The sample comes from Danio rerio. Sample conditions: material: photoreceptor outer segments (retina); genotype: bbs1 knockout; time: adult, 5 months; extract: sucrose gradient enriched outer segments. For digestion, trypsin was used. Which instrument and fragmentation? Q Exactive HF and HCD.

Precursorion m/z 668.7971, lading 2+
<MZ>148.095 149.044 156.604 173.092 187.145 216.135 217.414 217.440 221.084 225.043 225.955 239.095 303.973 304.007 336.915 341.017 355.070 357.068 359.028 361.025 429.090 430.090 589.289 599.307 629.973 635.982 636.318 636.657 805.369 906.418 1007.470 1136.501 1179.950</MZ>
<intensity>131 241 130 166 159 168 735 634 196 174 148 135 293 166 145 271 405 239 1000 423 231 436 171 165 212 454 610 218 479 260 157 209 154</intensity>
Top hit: EAETTSEEEVGR
Assignment confidence: highly likely
Not ruled out: none in contention
Molecular formula: C52H85N15O26 | Calculated monoisotopic mass: 1335.5790 Da | Precursor mass error: +0.5 ppm | Intensity explained: 15% | Backbone bonds with an ion: 5 of 11 | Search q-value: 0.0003 | Protein: BTB/POZ domain-containing protein 8 isoform X1 (btbd8, A0ACD6B7I8) | Protein positions: 1126-1137 | Observed mass: 1335.580 Da
Peaks accounted for: 173.092 (a2), 589.289 (y5), 805.369 (y7), 906.418 (y8), 1007.470 (y9), 1136.501 (y10)